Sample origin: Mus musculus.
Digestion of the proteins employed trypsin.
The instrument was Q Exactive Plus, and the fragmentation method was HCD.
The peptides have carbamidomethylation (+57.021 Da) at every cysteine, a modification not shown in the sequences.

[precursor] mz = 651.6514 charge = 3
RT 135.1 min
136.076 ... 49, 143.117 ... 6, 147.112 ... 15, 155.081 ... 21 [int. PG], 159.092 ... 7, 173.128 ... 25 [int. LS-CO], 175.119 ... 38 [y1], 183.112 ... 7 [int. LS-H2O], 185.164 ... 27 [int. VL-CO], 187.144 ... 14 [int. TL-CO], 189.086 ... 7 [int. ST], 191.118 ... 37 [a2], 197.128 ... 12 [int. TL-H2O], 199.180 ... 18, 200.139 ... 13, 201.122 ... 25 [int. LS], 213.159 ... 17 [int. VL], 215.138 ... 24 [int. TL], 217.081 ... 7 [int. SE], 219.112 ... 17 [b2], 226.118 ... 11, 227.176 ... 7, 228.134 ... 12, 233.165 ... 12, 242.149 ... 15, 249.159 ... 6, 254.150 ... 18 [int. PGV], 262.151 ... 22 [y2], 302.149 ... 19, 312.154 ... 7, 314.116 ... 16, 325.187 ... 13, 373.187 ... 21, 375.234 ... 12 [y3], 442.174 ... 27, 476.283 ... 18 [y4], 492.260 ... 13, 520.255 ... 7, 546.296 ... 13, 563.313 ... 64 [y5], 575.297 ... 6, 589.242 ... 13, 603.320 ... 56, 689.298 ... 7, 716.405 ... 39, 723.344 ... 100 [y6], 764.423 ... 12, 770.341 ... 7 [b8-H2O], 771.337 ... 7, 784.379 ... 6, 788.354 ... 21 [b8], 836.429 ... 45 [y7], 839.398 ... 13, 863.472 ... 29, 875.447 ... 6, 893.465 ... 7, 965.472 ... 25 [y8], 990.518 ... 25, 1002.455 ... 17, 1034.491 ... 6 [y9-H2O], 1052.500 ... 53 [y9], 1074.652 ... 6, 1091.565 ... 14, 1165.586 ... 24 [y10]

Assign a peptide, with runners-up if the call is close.
AFSDNPGVLSELCSTLSR (99%)

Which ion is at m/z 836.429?
The ion y7 accounts for m/z 836.429: the last 7 residues (LCSTLSR), charge 1+.

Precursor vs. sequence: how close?
theoretical_mz=651.6509; error=+0.7 ppm.